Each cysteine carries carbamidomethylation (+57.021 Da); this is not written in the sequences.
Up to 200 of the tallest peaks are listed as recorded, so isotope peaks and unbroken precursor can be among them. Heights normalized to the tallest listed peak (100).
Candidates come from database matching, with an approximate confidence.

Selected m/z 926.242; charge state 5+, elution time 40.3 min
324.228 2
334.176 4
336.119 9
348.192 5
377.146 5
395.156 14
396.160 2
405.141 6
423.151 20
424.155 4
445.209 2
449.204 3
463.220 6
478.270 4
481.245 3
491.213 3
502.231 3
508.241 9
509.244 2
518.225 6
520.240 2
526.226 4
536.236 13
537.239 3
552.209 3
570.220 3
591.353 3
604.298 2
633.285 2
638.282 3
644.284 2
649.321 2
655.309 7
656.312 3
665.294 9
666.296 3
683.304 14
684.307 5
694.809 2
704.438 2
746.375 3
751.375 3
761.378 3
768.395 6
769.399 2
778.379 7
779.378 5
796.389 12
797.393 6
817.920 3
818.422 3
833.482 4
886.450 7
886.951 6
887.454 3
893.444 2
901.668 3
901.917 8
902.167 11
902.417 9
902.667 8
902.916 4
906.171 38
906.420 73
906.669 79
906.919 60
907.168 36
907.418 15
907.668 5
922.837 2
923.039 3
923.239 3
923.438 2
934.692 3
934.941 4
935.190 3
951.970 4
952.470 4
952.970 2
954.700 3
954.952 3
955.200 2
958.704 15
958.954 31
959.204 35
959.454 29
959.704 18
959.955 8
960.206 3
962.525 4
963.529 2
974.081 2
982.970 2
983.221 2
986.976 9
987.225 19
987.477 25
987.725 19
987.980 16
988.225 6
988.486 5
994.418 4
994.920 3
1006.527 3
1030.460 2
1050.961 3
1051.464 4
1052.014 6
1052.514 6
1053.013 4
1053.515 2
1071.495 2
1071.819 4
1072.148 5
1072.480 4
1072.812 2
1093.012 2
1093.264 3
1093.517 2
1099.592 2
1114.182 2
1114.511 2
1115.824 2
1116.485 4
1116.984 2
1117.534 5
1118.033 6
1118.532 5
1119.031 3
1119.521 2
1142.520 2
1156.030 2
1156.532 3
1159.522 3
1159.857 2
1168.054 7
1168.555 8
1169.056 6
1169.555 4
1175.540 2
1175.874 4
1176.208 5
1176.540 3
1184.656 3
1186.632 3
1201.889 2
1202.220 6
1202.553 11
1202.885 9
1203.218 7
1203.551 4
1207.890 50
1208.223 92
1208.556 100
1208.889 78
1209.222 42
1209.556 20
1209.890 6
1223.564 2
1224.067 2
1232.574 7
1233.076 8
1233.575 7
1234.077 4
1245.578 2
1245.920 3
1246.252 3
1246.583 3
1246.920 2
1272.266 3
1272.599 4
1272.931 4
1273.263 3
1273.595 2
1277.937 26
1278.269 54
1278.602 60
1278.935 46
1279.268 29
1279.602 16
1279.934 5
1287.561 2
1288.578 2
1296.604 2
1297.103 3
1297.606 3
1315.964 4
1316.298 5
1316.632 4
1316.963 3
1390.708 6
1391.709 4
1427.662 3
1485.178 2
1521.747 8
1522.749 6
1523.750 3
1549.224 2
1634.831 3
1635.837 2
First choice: FLSN[Deamidated]GYIPIPGQQDKDNFQETMEAMHIMGFSHEEILSMLK (near certain, 99%)
Mods: deamidation on N4
Share of listed intensity explained: 48%
Backbone bonds with an ion: 24 of 39
Species: Homo sapiens
Fragment annotation:
int IPI	324.228
int GYI	334.176
int N[Deamidated]GY	336.119
b3	348.192
int DNF	377.146
int SN[Deamidated]GY	423.151
int SN[Deamidated]GY M+1	424.155
b4-H2O	445.209
int N[Deamidated]GYI	449.204
b4	463.220
y4	478.270
b5-H2O	502.231
b5	520.240
int PGQQD	526.226
y5	591.353
a6	655.309
a6 M+1	656.312
b6-H2O	665.294
b6-H2O M+1	666.296
b6	683.304
b6 M+1	684.307
y6	704.438
y13++	761.378
a7	768.395
a7 M+1	769.399
b7-H2O	778.379
b7-H2O M+1	779.378
b7	796.389
b7 M+1	797.393
y14++	817.920
y14++ M+1	818.422
y7	833.482
y15++	886.450
y15++ M+1	886.951
y15++ M+2	887.454
b8	893.444
p-NH3^5	922.837
p-NH3^5 M+1	923.039
p-NH3^5 M+2	923.239
p-NH3^5 M+3	923.438
y16++	951.970
y16++ M+1	952.470
y16++ M+2	952.970
y8	962.525
y8 M+1	963.529
b9	1006.527
y18++	1052.014
y18++ M+1	1052.514
y18++ M+2	1053.013
y18++ M+3	1053.515
y9	1099.592
y19++	1117.534
y19++ M+1	1118.033
y19++ M+2	1118.532
y19++ M+3	1119.031
y20++	1168.054
y20++ M+1	1168.555
y20++ M+2	1169.056
y20++ M+3	1169.555
y30+++	1175.540
y30+++ M+1	1175.874
y30+++ M+2	1176.208
y30+++ M+3	1176.540
y31+++	1207.890
y31+++ M+1	1208.223
y31+++ M+2	1208.556
y31+++ M+3	1208.889
y21-H2O++	1223.564
y21-H2O++ M+1	1224.067
y21++	1232.574
y21++ M+1	1233.076
y21++ M+2	1233.575
y21++ M+3	1234.077
y32+++	1245.578
y32+++ M+1	1245.920
y32+++ M+2	1246.252
y32+++ M+3	1246.583
y33+++	1277.937
y33+++ M+1	1278.269
y33+++ M+2	1278.602
y33+++ M+3	1278.935
y22++	1296.604
y22++ M+1	1297.103
y22++ M+2	1297.606
y12	1390.708
y12 M+1	1391.709
y13	1521.747
y13 M+1	1522.749
y13 M+2	1523.750
y14	1634.831
y14 M+1	1635.837

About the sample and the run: Sample species: Homo sapiens. Digested with trypsin. Fragmentation technique: HCD.